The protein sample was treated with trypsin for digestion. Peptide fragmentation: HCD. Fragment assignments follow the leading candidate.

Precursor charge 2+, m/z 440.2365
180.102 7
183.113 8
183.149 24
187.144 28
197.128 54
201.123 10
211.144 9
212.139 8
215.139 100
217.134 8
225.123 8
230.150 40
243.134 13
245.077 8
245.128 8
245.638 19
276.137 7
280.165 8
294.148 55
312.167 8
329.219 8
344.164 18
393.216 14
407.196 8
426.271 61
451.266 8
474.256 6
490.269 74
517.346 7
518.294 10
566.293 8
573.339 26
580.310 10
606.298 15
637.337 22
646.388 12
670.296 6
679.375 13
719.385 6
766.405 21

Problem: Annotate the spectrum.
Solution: a2 = 215.14; b2-18 = 225.12; y2-64 = 230.15; b2 = 243.13; y4^2+ = 245.64; y2-18 = 276.14; y2 = 294.15; y3-64 = 329.22; int(PVM[+15.9949]) = 344.16; y3 = 393.22; y4-64 = 426.27; y4 = 490.27; y5-64 = 573.34; y5 = 637.34

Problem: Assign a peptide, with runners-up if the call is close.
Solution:
1. EIFPVM[+15.9949]K [99%]

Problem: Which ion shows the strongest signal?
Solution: The peak at m/z 215.139 is a2: the first 2 residues (EI), charge 1+, minus CO.